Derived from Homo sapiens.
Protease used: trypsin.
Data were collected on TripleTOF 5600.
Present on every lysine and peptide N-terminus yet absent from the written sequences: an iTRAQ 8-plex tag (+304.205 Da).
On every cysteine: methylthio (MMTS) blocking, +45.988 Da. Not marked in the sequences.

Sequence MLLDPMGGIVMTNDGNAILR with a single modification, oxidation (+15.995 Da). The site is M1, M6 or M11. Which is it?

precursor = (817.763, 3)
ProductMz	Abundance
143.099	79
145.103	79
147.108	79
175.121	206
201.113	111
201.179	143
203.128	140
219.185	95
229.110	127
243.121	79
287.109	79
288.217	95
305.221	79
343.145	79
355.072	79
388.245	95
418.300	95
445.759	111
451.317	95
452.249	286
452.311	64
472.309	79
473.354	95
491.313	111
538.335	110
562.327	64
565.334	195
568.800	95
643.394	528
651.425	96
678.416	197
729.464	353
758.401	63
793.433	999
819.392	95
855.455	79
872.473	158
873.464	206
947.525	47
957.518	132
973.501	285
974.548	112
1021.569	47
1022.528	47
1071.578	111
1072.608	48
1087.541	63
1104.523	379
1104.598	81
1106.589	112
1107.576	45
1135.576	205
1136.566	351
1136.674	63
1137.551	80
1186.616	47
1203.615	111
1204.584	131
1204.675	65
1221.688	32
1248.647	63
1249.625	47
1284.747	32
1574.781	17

Localized to M1: M(ox)LLDPMGGIVMTNDGNAILR. Ion evidence (b1 at 452.249, b3 at 678.416 and b4 at 793.433) fits M1, not M6. The ion evidence from b1 at 452.249, b4 at 793.433 and b8 at 1135.576 matches a modified M1 and not a modification on M11.

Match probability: 99%
Annotated peaks: 175.121: y1, 343.145: internal-PMGG, 452.249: b1, 565.334: b2, 643.394: y6, 678.416: b3, 758.401: y7, 793.433: b4, 872.473: y8, 973.501: y9, 1071.578: b8-CH4SO, 1087.541: y10-NH3, 1135.576: b8, 1203.615: y11, 1248.647: b9